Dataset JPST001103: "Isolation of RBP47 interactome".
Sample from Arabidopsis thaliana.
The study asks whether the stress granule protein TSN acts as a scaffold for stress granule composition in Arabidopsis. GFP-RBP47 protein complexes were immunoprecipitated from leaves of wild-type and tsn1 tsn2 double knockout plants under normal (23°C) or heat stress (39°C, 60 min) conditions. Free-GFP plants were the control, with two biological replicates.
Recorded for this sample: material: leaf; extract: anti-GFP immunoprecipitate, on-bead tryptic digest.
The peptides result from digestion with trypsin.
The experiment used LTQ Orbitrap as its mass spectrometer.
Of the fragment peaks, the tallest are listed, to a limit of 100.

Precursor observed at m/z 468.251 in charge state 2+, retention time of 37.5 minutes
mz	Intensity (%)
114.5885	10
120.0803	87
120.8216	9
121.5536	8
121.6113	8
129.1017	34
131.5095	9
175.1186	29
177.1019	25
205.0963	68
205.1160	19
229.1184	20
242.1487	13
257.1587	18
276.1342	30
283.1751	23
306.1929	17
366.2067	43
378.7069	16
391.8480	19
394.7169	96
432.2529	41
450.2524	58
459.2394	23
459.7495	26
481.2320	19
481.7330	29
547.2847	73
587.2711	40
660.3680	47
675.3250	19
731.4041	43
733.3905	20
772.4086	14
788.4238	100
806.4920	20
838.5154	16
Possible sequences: {"FGALDKER": 0.99}
Share of listed intensity explained: 62%
Backbone bonds with an ion: 6 of 7
Measured neutral mass: 934.487 Da
Fragment assignments: 175.12 y1, 432.25 y3, 547.28 y4, 660.37 y5, 731.40 y6, 366.21 y6^2, 788.42 y7, 394.72 y7^2, 205.10 b2, 276.13 b3, 177.10 a2, 459.24 precursor-H2O^2, 229.12 LD internal, 242.15 GAL internal, 120.08 imm(F)